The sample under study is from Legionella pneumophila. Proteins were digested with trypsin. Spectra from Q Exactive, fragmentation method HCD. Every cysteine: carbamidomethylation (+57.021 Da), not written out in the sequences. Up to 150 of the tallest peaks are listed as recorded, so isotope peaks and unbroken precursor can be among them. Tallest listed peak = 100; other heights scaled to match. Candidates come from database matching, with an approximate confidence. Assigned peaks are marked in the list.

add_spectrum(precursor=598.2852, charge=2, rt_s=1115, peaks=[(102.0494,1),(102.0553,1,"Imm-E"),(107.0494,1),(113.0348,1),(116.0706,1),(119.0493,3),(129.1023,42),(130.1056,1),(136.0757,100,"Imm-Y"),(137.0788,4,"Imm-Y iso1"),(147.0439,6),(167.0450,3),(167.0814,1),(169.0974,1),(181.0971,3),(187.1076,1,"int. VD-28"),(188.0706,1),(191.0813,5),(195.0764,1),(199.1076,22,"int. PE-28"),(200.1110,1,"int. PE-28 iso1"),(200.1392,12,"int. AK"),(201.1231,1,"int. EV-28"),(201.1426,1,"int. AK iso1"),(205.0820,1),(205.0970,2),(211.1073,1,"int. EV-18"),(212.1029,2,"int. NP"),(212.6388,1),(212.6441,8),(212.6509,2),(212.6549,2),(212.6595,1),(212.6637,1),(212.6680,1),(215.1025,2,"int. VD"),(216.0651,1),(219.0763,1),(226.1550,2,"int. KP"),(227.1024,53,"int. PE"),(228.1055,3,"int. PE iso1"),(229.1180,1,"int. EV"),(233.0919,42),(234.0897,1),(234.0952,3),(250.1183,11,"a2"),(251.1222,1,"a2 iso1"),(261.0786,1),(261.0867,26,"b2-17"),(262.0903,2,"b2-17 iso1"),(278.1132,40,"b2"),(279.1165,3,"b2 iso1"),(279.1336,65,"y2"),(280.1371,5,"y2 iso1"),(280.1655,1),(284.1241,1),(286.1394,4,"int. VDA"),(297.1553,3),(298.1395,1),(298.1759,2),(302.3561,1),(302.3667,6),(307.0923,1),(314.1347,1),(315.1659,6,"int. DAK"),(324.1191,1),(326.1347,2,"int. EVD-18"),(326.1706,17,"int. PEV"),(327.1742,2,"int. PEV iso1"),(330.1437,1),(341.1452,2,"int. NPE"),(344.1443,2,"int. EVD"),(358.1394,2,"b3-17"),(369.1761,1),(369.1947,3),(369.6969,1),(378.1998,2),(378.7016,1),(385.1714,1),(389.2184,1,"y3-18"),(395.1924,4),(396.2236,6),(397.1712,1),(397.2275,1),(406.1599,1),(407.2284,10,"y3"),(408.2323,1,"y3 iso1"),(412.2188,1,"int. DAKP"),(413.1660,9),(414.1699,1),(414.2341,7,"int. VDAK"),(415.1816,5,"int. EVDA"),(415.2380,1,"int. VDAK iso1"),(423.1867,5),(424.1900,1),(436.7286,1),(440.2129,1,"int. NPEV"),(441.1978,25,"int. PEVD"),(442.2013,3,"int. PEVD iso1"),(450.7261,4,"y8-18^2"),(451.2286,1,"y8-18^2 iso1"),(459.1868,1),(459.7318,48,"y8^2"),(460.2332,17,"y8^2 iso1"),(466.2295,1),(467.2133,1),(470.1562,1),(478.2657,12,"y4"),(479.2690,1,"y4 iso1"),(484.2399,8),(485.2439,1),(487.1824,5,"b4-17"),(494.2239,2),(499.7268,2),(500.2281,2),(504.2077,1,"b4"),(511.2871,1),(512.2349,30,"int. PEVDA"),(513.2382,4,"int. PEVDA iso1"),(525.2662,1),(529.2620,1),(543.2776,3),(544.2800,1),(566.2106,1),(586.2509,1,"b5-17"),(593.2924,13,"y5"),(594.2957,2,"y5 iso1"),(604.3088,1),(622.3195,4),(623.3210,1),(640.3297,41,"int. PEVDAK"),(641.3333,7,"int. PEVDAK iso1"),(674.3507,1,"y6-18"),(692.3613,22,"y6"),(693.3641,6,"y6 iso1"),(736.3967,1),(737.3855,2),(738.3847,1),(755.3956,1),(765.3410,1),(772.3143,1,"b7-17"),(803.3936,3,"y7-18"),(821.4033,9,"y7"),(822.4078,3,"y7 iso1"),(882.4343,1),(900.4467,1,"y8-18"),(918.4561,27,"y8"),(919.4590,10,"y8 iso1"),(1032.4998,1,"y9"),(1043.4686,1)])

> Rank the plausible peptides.
YNPEVDAKPY - 99%

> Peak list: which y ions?
y2, y3, y4, y5, y6, y7, y8 and y9.

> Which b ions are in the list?
b2 and b4.